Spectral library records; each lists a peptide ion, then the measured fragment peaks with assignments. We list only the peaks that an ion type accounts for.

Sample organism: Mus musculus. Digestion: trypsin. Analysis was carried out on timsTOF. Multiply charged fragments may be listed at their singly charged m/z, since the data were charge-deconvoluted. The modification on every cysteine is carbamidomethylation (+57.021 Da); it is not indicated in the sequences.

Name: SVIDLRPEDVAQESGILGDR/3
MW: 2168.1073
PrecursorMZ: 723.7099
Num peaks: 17
159.113 100 a2
169.097 31 b2-H2O
175.119 53 y1
187.108 60 b2
347.168 31 y3
460.250 38 y4
630.359 48 y6
717.391 86 y7
846.432 64 y8
956.482 18 y9-H2O
974.491 33 y9
1025.530 61 b9
1124.596 31 b10
1195.638 46 b11
1754.906 81 y16
1869.935 31 y17
1983.020 65 y18
Reliability: 99%

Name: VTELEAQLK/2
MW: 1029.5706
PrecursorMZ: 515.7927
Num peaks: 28
72.082 62 imm. V
74.061 7 imm. T
84.045 16 imm. E-H2O
84.082 25 imm. K-NH3
86.097 100 imm. L/I
101.072 13 imm. Q
101.108 3 imm. K
102.056 20 imm. E
129.103 28 y1-H2O
130.087 8 y1-NH3
147.113 12 y1
173.129 17 a2
183.114 10 b2-H2O
201.124 13 b2
203.104 5 int TE-CO
213.087 7 int TE-H2O
214.155 4 int QL-CO
215.139 8 int EL-CO
231.097 6 int TE
242.150 6 int QL
243.134 6 int EL
260.197 5 y2
312.156 8 b3-H2O
459.293 5 y4
588.337 7 y5
701.422 12 y6
830.463 10 y7
931.503 4 y8
Reliability: 99%

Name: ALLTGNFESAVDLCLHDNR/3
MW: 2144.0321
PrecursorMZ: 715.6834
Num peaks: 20
157.133 100 a2
175.119 19 y1
185.128 79 b2
258.144 18 int SAV
273.118 24 int TGN
289.161 54 y2
298.209 15 b3
328.185 16 int VDL
404.189 17 y3
541.247 34 y4
654.329 22 y5
814.362 35 y6
927.445 43 y7
1042.470 65 y8
1141.543 43 y9
1212.577 25 y10
1299.610 68 y11
1428.659 18 y12
1746.782 22 y15
1847.832 21 y16
Reliability: 99%

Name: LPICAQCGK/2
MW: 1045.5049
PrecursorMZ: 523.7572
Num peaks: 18
84.045 22 imm. Q-NH3
84.082 31 imm. K-NH3
86.097 100 imm. L/I
101.072 25 imm. Q
129.103 35 y1-H2O
130.087 12 y1-NH3
133.043 11 imm. C(cam)
147.113 19 y1
183.149 30 a2
186.124 7 y2-H2O
204.134 7 y2
211.144 16 b2
364.164 6 y3
563.261 6 y5
723.292 27 y6
836.377 12 y7
933.429 27 y8
1046.511 6 parent
Reliability: 99%

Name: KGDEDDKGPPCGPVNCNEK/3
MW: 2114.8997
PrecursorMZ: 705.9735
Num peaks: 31
147.113 36 y1
155.081 20 int GP
169.097 11 b2-NH3
186.123 19 b2
258.145 28 y2-H2O
276.155 24 y2
301.150 11 b3
390.200 13 y3
414.180 11 b8-H2O++
545.219 18 b5
660.248 29 b6
664.274 30 y5
788.339 25 b7
827.350 21 b8-H2O
845.365 24 b8
860.391 42 y7
917.415 65 y8
942.419 35 b9
985.409 14 b18++
1077.449 23 y9
1174.500 88 y10
1256.519 18 b12
1271.549 100 y11
1328.567 17 y12
1424.647 11 a14
1452.643 30 b14
1456.667 21 y13
1566.686 30 b15
1571.688 21 y14
1930.793 18 y17
1987.813 84 y18
Reliability: 99%

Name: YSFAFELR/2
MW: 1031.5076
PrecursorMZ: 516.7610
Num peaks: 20
84.045 8 imm. E-H2O
86.097 100 imm. L/I
102.055 6 imm. E
120.081 73 imm. F
136.076 65 imm. Y
158.092 3 y1-NH3
175.119 12 y1
191.118 12 int FA-CO
207.113 4 int SF-CO
219.113 7 int FA
223.108 17 a2
233.093 3 b2-H2O
235.107 7 int SF
251.103 6 b2
288.203 10 y2
380.161 3 b3-H2O
564.315 13 y4
635.350 18 y5
782.419 19 y6
869.451 15 y7
Reliability: 99%